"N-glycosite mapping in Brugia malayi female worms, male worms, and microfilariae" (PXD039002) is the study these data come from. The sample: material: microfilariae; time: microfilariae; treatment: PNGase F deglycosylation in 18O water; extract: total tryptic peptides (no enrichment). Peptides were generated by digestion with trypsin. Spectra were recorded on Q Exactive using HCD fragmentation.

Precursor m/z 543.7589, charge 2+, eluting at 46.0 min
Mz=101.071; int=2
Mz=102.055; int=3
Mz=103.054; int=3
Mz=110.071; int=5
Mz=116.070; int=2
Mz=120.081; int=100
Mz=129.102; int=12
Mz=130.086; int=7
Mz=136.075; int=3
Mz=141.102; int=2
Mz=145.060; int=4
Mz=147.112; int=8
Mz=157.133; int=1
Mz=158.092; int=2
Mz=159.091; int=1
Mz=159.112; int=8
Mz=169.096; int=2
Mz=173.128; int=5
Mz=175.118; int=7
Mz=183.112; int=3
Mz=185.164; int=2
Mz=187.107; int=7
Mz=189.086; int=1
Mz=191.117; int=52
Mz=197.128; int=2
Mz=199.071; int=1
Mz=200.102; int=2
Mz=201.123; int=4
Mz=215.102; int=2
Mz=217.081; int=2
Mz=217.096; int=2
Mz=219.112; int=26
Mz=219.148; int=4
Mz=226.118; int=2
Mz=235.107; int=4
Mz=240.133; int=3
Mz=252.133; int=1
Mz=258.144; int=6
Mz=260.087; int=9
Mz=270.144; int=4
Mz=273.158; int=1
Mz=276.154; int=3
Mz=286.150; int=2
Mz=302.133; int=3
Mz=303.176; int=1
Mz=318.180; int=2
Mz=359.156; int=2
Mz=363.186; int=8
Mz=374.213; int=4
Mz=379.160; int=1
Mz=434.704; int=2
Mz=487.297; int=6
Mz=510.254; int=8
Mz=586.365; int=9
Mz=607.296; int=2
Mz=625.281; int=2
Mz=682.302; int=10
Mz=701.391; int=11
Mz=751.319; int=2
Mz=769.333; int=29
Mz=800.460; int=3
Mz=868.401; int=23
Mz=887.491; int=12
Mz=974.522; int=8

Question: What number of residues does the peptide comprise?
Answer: Length: 10 residues.

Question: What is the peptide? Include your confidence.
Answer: AFVSGDFSEK
Confidence: almost certain, 99%

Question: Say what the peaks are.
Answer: 102.055 = imm E, 120.081 = imm F, 129.102 = y1-H2O, 130.086 = y1-NH3, 145.060 = SG internal, 147.112 = y1, 159.112 = VS-CO internal, 169.096 = VS-H2O internal, 187.107 = VS internal, 189.086 = SE-CO internal, 191.117 = a2, 199.071 = SE-H2O internal, 217.081 = SE internal, 217.096 = FS-H2O internal, 219.112 = b2, 235.107 = FS internal, 258.144 = y2-H2O, 260.087 = SGD internal, 276.154 = y2, 318.180 = b3, 359.156 = VSGD internal, 363.186 = y3, 434.704 = y8++, 510.254 = y4, 625.281 = y5, 682.302 = y6, 751.319 = y7-H2O, 769.333 = y7, 868.401 = y8
Probable second peptide in the scan: ISSVDVIAQR, 2+, precursor 544.31. Ions: 175.118 = y1, 201.123 = b2, 303.176 = y2, 374.213 = y3, 487.297 = y4, 586.365 = y5, 701.391 = y6, 800.460 = y7, 887.491 = y8, 974.522 = y9